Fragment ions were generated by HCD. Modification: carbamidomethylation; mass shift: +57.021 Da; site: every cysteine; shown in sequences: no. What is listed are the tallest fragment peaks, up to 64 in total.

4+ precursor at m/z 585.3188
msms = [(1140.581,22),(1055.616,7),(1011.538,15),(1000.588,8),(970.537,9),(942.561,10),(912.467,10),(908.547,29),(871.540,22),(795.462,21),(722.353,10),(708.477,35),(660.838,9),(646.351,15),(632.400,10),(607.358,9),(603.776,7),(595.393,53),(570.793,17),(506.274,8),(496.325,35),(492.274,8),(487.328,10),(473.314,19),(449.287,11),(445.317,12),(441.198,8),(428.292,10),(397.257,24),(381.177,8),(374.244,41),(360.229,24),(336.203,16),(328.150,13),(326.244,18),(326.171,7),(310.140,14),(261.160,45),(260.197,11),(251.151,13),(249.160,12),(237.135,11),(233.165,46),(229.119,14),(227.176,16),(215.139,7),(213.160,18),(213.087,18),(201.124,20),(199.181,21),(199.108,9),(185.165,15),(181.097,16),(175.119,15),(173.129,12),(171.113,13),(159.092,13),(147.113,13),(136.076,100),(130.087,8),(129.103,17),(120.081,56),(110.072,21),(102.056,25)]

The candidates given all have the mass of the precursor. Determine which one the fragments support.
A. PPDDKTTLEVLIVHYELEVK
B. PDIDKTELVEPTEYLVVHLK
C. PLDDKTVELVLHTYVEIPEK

B fits best.

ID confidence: 99%
Fragment ions: {"102.056": "imm E", "110.072": "imm H", "129.103": "y1-H2O", "130.087": "y1-NH3", "136.076": "imm Y", "147.113": "y1", "213.087": "b2", "260.197": "y2", "310.140": "int(EPT-H2O)", "326.171": "b3", "328.150": "int(EPT)", "336.203": "int(VVH)", "397.257": "y3", "441.198": "b4", "449.287": "int(LVVH)", "496.325": "y4", "506.274": "b9++", "570.793": "b10++", "595.393": "y5", "660.838": "b12-H2O++", "708.477": "y6", "871.540": "y7", "912.467": "b8", "1000.588": "y8", "1011.538": "b9", "1140.581": "b10"}